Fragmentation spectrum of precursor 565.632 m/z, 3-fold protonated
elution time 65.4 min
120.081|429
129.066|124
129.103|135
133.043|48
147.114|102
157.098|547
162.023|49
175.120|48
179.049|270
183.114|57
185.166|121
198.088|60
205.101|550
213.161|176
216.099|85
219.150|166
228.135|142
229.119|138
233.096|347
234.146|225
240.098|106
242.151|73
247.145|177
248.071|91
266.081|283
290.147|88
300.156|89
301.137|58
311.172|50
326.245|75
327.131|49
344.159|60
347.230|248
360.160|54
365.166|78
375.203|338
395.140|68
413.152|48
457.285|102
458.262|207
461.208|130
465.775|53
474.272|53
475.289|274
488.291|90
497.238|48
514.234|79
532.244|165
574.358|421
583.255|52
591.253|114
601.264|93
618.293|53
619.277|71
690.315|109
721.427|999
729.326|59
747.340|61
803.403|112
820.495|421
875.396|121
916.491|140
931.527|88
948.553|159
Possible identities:
* TMLDASQQVFVQLSK 99%
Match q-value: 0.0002
Protein match: Flagellar hook-associated protein FlgL (flgL, Q884Z1)
Location: 509-523
Measured neutral mass: 1693.874 Da
Explained peaks:
ion	m/z
immonium F	120.081
y1-H2O	129.103
y1	147.114
SQ-H2O internal	198.088
a2	205.101
SQ internal	216.099
VF-CO internal	219.150
QV internal	228.135
LD internal	229.119
b2	233.096
y2	234.146
QL internal	242.151
VF internal	247.145
LDA internal	300.156
SQQ internal	344.159
y3	347.230
MLD internal	360.160
QVF internal	375.203
y4-NH3	458.262
b4	461.208
y8-H2O 2+	465.775
QVFV internal	474.272
y4	475.289
FVQL internal	488.291
b5-H2O	514.234
b5	532.244
y5	574.358
b6-H2O	601.264
b6	619.277
y6	721.427
b7-H2O	729.326
b7	747.340
y7	820.495
b8	875.396
y8-NH3	931.527
y8	948.553

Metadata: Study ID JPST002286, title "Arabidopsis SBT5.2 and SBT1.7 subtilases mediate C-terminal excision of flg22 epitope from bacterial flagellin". Sample conditions: organism: Arabidopsis thaliana; strain: Columbia; material: submerged culture medium; genotype: wild type; medium: B5 liquid medium with 1% sucrose; extract: Lys-C/trypsin digest. The digestion used trypsin. MS/MS on Q Exactive, fragmentation by HCD.